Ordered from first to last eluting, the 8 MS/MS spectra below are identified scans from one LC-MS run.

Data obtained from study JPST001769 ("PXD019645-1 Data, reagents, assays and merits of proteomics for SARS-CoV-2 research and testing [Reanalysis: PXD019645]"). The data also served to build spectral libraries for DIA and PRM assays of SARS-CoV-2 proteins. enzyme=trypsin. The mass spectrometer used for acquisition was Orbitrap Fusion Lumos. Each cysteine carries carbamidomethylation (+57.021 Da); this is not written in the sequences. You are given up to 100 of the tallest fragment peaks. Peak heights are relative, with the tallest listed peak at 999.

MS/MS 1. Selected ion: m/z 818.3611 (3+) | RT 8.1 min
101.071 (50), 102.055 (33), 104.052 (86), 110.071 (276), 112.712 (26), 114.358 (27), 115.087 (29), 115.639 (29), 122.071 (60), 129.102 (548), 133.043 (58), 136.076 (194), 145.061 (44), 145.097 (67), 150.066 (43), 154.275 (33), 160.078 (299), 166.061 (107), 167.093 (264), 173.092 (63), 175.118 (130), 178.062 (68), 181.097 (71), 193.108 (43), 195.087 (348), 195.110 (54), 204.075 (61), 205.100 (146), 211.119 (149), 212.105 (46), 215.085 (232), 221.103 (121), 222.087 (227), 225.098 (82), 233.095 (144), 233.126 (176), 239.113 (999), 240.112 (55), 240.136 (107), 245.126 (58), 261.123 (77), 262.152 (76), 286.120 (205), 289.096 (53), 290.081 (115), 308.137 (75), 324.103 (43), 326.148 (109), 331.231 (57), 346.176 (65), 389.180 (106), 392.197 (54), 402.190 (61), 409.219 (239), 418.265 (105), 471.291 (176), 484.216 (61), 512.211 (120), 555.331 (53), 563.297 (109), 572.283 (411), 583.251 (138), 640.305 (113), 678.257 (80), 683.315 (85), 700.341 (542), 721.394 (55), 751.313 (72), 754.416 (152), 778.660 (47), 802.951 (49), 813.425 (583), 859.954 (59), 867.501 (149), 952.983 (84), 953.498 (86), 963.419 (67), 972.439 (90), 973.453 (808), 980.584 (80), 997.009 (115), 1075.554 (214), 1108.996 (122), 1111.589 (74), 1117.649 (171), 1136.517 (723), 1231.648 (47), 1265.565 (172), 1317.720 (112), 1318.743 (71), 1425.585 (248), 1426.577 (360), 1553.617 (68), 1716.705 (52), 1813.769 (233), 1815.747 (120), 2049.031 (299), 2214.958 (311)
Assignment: THSGEKPYQCEYCLQYFSR
Assignment confidence: secure, 99%
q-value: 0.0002
Residues whose order the peaks leave open: T1-H2, G4-E5, Y8-Q9
Annotated peaks: Imm-Q = 101.07 | Imm-E = 102.06 | Imm-H = 110.07 | Imm-C(cam) = 133.04 | Imm-Y = 136.08 | internal-SG = 145.06 | y1 = 175.12 | a2 = 211.12 | b2-H2O = 221.10 | internal-HS = 225.10 | internal-PY-CO = 233.13 | b2 = 239.11 | y2-NH3 = 245.13 | internal-PY = 261.12 | y2 = 262.15 | internal-QC = 289.10 | internal-CE = 290.08 | b3-H2O = 308.14 | internal-YC = 324.10 | b3 = 326.15 | internal-PYQ = 389.18 | y3-NH3 = 392.20 | y3 = 409.22 | a5 = 484.22 | b5 = 512.21 | y4 = 572.28 | b6 = 640.31 | internal-PYQCE = 678.26 | y5-NH3 = 683.32 | y5 = 700.34 | y6 = 813.43 | y7 = 973.45 | y8 = 1136.52 | y9 = 1265.57 | y10 = 1425.59 | y10+i = 1426.58 | y12 = 1716.71 | y13 = 1813.77 | y17 = 2214.96

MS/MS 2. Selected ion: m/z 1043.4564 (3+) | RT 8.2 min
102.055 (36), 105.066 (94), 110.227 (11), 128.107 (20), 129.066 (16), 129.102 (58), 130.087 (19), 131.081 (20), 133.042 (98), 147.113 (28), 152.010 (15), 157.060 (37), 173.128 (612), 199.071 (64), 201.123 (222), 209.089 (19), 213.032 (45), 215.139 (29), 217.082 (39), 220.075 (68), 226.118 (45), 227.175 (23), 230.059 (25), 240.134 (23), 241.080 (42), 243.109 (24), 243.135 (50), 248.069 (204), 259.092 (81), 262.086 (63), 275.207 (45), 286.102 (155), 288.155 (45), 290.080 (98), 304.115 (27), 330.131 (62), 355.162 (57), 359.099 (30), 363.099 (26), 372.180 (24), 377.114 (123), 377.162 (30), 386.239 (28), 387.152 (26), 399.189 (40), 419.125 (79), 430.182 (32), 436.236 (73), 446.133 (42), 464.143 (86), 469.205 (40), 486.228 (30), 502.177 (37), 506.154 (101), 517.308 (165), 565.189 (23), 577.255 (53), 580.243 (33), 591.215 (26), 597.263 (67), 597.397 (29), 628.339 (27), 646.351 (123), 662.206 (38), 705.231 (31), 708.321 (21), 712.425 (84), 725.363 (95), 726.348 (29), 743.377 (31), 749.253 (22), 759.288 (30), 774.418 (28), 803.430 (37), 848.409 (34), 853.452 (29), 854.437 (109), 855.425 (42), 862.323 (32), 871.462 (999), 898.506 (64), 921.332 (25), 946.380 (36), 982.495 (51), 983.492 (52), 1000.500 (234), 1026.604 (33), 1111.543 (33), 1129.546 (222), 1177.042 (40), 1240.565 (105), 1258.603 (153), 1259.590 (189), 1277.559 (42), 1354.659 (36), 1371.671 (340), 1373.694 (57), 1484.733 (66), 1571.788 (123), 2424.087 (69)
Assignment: SISCEEATCSDTSESILEEEPQENQKK
Assignment confidence: secure, 99%
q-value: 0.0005
Residues whose order the peaks leave open: S1-I2, C4-E14, S15-I16, L17-E18, P21-Q22, N24-Q25
Annotated peaks: Imm-E = 102.06 | y1-H2O = 129.10 | y1-NH3 = 130.09 | Imm-C(cam) = 133.04 | y1 = 147.11 | a2 = 173.13 | internal-DT-H2O = 199.07 | b2 = 201.12 | internal-LE-CO = 215.14 | internal-DT = 217.08 | internal-SC-CO = 220.08 | internal-PQ = 226.12 | internal-IL = 227.18 | internal-SC-H2O = 230.06 | internal-EE-H2O = 241.08 | internal-NQ = 243.11 | internal-LE = 243.14 | internal-SC = 248.07 | internal-EE = 259.09 | internal-TC = 262.09 | y2 = 275.21 | internal-SDT-H2O = 286.10 | b3 = 288.16 | internal-CE = 290.08 | internal-SDT = 304.12 | internal-EEA = 330.13 | internal-EPQ = 355.16 | internal-SCE-H2O = 359.10 | internal-CSD = 363.10 | internal-SCE = 377.11 | y3-NH3 = 386.24 | internal-CEE = 419.13 | y7²⁺ = 436.24 | internal-TCSD = 464.14 | internal-PQEN = 469.21 | internal-SCEE = 506.15 | y4 = 517.31 | internal-PQENQ = 597.26 | y5-H2O = 628.34 | y5 = 646.35 | y7-H2O = 853.45 | y7-NH3 = 854.44 | y7 = 871.46 | y8-H2O = 982.50 | y8-H2O+i = 983.49 | y8 = 1000.50 | y9-H2O = 1111.54 | y9 = 1129.55 | y11 = 1371.67 | y13 = 1571.79

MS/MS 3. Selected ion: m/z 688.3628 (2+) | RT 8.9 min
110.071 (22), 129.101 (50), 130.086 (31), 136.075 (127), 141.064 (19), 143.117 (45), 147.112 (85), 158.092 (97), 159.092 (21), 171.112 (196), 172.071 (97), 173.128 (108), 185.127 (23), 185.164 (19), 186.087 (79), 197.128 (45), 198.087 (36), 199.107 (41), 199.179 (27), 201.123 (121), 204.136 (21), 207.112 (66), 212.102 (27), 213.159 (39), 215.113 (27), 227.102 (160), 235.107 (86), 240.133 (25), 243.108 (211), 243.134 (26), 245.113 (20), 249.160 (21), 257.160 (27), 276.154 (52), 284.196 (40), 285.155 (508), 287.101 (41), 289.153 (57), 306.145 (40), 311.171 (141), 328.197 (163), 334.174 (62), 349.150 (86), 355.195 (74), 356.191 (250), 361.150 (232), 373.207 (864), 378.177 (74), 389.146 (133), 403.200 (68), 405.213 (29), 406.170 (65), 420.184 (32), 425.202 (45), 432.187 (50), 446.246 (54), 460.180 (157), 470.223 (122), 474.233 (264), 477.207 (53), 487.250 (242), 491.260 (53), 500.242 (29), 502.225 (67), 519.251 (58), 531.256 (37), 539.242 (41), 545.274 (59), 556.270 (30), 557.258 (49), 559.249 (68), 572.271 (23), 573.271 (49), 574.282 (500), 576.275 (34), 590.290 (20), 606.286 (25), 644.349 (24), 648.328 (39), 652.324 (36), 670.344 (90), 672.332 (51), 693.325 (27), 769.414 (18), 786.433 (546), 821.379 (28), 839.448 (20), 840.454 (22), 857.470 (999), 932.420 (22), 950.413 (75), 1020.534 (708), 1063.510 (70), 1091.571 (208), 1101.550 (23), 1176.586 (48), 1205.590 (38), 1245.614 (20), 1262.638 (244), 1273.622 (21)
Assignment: IGNAYAVLSNPEK
Assignment confidence: secure, 99%
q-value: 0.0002
Residues whose order the peaks leave open: V7-L8
Annotated peaks: y1-H2O = 129.10 | y1-NH3 = 130.09 | Imm-Y = 136.08 | a2 = 143.12 | y1 = 147.11 | internal-NA-CO = 158.09 | b2 = 171.11 | internal-GN = 172.07 | internal-LS-CO = 173.13 | internal-VL-CO = 185.16 | internal-NA = 186.09 | internal-PE-CO = 199.11 | internal-LS = 201.12 | internal-AY-CO = 207.11 | internal-NP = 212.10 | internal-VL = 213.16 | internal-PE = 227.10 | internal-AY = 235.11 | internal-GNA = 243.11 | a3 = 257.16 | y2 = 276.15 | internal-AVL = 284.20 | b3 = 285.16 | internal-AYA = 306.15 | a4 = 328.20 | internal-YAV = 334.17 | internal-NAY = 349.15 | y3-H2O = 355.20 | b4 = 356.19 | y3 = 373.21 | internal-AYAV = 405.21 | internal-GNAY = 406.17 | internal-NAYA = 420.18 | y4-NH3 = 470.22 | y4 = 487.25 | a5 = 491.26 | b5-NH3 = 502.23 | b5 = 519.25 | y5-H2O = 556.27 | y5-NH3 = 557.26 | b6-NH3 = 573.27 | y5 = 574.28 | b6 = 590.29 | y6-NH3 = 670.34 | b7-NH3 = 672.33 | y7-NH3 = 769.41 | y7 = 786.43 | y8 = 857.47 | y9 = 1020.53 | y10 = 1091.57 | y12-NH3 = 1245.61 | y12 = 1262.64

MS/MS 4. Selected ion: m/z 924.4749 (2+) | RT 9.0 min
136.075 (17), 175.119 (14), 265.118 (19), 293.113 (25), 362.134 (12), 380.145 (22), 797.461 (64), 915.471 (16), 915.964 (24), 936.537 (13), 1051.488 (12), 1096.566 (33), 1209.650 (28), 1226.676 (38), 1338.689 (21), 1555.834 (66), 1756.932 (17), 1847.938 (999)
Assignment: YESLELCRPVLQQGR
Assignment confidence: probable, 90%
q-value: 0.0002
Residues whose order the peaks leave open: Y1-E2, L4-E5, L6-R8, P9-G14
Annotated peaks: Imm-Y = 136.08 | y1 = 175.12 | a2 = 265.12 | b2 = 293.11 | b3-H2O = 362.13 | b3 = 380.15 | y7 = 797.46 | parent-H2O²⁺ = 915.47 | parent-NH3²⁺ = 915.96 | y8-NH3 = 936.54 | b8 = 1051.49 | y9-NH3 = 1096.57 | y10-NH3 = 1209.65 | y10 = 1226.68 | y11-NH3 = 1338.69 | y13 = 1555.83 | parent = 1847.94

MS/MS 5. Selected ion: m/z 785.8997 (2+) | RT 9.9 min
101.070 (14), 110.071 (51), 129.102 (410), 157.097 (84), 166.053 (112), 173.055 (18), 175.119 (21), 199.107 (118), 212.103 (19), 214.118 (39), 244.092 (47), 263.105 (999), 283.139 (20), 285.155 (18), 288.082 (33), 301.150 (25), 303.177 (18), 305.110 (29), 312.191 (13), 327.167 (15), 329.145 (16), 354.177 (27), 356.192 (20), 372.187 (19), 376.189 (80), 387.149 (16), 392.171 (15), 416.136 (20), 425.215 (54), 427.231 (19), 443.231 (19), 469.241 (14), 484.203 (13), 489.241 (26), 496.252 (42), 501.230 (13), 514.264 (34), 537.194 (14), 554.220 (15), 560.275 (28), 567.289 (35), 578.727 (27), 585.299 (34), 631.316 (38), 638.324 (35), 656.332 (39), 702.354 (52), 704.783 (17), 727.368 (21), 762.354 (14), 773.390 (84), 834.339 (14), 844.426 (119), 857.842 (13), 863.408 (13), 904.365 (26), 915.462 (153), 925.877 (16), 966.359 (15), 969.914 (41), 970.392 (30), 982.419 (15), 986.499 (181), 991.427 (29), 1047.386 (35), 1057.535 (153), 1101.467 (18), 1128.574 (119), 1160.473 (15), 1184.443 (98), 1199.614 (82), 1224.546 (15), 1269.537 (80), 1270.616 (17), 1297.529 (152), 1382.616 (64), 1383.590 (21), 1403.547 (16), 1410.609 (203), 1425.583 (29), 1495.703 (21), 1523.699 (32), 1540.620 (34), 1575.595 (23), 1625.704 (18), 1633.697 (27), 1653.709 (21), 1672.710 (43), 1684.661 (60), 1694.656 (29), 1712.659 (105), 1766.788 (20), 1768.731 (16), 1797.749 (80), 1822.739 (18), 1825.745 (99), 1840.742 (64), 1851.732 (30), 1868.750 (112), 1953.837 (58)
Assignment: GTAAAAAAAAAAAAAGEGAR
Assignment confidence: secure, 99%
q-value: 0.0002
Residues whose order the peaks leave open: G1-A4, G16-E17, G18-A19
Annotated peaks: y1 = 175.12 | b3-H2O = 212.10 | internal-AAA = 214.12 | internal-GEG = 244.09 | b4-H2O = 283.14 | internal-AAAA = 285.16 | b4 = 301.15 | y3 = 303.18 | internal-AAGE = 329.15 | b5-H2O = 354.18 | b5 = 372.19 | b6-H2O = 425.22 | y5 = 489.24 | b7-H2O = 496.25 | b7 = 514.26 | y6 = 560.28 | b8-H2O = 567.29 | b8 = 585.30 | y7 = 631.32 | b9-H2O = 638.32 | b9 = 656.33 | y8 = 702.35 | b10 = 727.37 | y9 = 773.39 | y10 = 844.43 | y11 = 915.46 | y12 = 986.50 | y13 = 1057.54 | y14 = 1128.57 | y15 = 1199.61

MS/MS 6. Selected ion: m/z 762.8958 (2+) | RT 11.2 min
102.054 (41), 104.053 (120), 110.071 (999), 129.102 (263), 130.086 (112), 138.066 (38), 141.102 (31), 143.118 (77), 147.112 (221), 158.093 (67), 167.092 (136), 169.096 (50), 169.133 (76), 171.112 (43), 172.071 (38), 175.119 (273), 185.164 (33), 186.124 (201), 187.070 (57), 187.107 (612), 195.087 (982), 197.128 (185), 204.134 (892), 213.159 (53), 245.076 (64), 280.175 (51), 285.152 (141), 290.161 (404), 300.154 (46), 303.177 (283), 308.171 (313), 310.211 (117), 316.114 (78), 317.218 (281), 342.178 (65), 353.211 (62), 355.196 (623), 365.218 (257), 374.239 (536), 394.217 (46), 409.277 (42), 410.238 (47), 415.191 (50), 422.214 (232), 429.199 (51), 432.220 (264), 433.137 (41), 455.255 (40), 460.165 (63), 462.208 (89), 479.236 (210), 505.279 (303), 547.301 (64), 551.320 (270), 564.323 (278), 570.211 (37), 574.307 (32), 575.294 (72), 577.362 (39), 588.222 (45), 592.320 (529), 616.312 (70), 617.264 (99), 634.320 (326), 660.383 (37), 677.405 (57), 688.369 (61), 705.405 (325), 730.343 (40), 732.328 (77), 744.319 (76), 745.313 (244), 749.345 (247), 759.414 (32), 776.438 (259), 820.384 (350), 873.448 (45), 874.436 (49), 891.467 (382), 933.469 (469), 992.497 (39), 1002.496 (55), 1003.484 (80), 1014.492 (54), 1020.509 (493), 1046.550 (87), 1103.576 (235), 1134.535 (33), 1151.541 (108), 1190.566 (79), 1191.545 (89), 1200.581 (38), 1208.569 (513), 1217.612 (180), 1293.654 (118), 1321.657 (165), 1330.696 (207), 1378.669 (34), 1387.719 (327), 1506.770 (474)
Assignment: HGLNGILADEMGLGK
Assignment confidence: secure, 99%
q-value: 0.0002
Residues whose order the peaks leave open: none
Annotated peaks: Imm-E = 102.05 | Imm-M = 104.05 | Imm-H = 110.07 | y1-H2O = 129.10 | y1-NH3 = 130.09 | internal-GL-CO = 143.12 | y1 = 147.11 | a2 = 167.09 | internal-GL = 171.11 | internal-NG = 172.07 | y2-H2O = 186.12 | internal-AD = 187.07 | y2-NH3 = 187.11 | b2 = 195.09 | y2 = 204.13 | internal-DE = 245.08 | a3 = 280.18 | b3-H2O = 290.16 | internal-LAD = 300.15 | b3 = 308.17 | internal-ADE = 316.11 | y3 = 317.22 | internal-GLNG = 342.18 | y4 = 374.24 | a4 = 394.22 | b4 = 422.21 | internal-LADE = 429.20 | internal-DEMG = 433.14 | b5-NH3 = 462.21 | b5 = 479.24 | y5 = 505.28 | a6 = 564.32 | b6-H2O = 574.31 | b6-NH3 = 575.29 | b6 = 592.32 | y6-H2O = 616.31 | y6 = 634.32 | a7 = 677.41 | b7-NH3 = 688.37 | b7 = 705.41 | y7-NH3 = 732.33 | y7 = 749.35 | b8-NH3 = 759.41 | b8 = 776.44 | y8 = 820.38 | b9-H2O = 873.45 | b9-NH3 = 874.44 | b9 = 891.47 | y9 = 933.47 | b10-H2O = 1002.50 | b10-NH3 = 1003.48 | b10 = 1020.51 | y10 = 1046.55 | y11 = 1103.58 | b11-NH3 = 1134.54 | b11 = 1151.54 | b12-H2O = 1190.57 | b12-NH3 = 1191.55 | y12-NH3 = 1200.58 | b12 = 1208.57 | y12 = 1217.61 | a13 = 1293.65 | b13 = 1321.66 | y13 = 1330.70 | b14 = 1378.67 | y14 = 1387.72

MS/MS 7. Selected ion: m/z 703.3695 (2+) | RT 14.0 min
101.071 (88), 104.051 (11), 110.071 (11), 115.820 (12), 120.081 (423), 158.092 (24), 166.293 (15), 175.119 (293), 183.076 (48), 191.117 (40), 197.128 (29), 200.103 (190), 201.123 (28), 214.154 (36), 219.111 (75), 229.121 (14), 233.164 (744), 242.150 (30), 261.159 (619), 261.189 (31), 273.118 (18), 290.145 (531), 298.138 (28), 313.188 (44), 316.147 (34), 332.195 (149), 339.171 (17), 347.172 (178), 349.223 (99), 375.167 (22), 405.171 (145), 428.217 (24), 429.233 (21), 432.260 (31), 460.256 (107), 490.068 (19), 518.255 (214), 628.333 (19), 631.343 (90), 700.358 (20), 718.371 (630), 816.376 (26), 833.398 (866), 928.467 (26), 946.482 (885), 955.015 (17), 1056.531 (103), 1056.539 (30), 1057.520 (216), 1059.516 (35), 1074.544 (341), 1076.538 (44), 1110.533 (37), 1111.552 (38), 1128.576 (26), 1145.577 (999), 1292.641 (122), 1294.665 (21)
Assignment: IFAQLDSIIDDR
Assignment confidence: secure, 99%
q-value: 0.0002
Residues whose order the peaks leave open: none
Annotated peaks: Imm-Q = 101.07 | Imm-F = 120.08 | y1-NH3 = 158.09 | y1 = 175.12 | internal-FA-CO = 191.12 | internal-AQ = 200.10 | internal-SI = 201.12 | internal-QL-CO = 214.15 | internal-FA = 219.11 | a2 = 233.16 | internal-QL = 242.15 | b2 = 261.16 | y2-NH3 = 273.12 | y2 = 290.15 | internal-LDS-H2O = 298.14 | internal-AQL = 313.19 | internal-LDS = 316.15 | b3 = 332.20 | internal-FAQ = 347.17 | y3 = 405.17 | internal-LDSI = 429.23 | a4 = 432.26 | b4 = 460.26 | y4 = 518.26 | y5 = 631.34 | y6-H2O = 700.36 | y6 = 718.37 | y7-NH3 = 816.38 | y7 = 833.40 | y8-H2O = 928.47 | y8 = 946.48 | y9-H2O = 1056.53 | y9-NH3 = 1057.52 | y9 = 1074.54 | y10 = 1145.58 | y11 = 1292.64

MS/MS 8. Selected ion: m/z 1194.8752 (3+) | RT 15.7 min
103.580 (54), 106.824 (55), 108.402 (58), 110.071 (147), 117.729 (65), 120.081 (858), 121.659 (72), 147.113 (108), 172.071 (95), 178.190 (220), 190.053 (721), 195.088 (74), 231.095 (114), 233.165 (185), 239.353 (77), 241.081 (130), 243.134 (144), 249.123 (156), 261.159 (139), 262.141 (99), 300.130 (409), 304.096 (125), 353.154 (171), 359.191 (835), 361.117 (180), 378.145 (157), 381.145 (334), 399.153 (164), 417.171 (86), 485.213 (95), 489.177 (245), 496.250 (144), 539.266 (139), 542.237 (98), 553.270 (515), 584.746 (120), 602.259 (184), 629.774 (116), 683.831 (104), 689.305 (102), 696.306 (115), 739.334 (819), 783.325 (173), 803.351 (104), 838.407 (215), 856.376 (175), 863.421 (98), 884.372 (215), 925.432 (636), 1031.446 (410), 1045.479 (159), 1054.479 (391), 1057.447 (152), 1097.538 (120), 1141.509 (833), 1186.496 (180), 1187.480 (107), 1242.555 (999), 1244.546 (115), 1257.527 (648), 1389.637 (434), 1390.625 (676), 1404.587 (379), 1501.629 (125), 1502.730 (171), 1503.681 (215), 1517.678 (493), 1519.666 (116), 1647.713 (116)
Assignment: [Acetyl]-M[Oxidation]NGQLNGFHEAFIEEGTFLFTSESVGEGHPDK
Assignment confidence: secure, 99%
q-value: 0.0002
Residues whose order the peaks leave open: N6-H9, E14-L19, G26-E27
Annotated peaks: Imm-H = 110.07 | Imm-F = 120.08 | y1 = 147.11 | internal-NG = 172.07 | b1 = 190.05 | internal-GH = 195.09 | internal-FI-CO = 233.17 | internal-IE = 243.13 | internal-TF = 249.12 | internal-FI = 261.16 | y2 = 262.14 | internal-NGQ = 300.13 | b2 = 304.10 | y3 = 359.19 | b3 = 361.12 | internal-FHEA = 485.21 | b4 = 489.18 | y4 = 496.25 | y5 = 553.27 | b10-H2O²⁺ = 584.75 | b5 = 602.26 | y7 = 739.33 | y8 = 838.41 | y9 = 925.43 | y10 = 1054.48 | b9 = 1057.45 | y11 = 1141.51 | b10 = 1186.50 | y12 = 1242.56 | b11 = 1257.53 | y13 = 1389.64 | b12 = 1404.59 | b13 = 1517.68